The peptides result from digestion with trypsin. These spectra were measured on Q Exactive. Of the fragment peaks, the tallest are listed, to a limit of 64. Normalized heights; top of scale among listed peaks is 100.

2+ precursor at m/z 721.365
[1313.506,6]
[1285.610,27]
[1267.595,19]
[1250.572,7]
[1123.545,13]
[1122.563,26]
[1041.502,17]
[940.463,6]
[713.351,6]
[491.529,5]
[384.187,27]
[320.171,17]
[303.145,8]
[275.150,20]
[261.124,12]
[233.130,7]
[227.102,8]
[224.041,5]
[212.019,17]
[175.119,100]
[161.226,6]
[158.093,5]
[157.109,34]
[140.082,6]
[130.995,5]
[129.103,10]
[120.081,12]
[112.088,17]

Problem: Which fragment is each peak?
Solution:
- y1, 175.119
- y9, 1122.563
- y10, 1285.610
- b2, 320.171
- b7, 940.463
- b8, 1041.502
- b10, 1267.595
- y1-H2O, 157.109
- y1-NH3, 158.093
- y3-NH3, 384.187
- b2-NH3, 303.145
- b10-NH3, 1250.572
- internal PE, 227.102
- internal YP-CO, 233.130
- internal YP, 261.124
- imm(R-NH3), 112.088
- imm(F), 120.081

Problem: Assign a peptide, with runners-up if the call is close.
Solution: RYPYVNFTPER (0.99)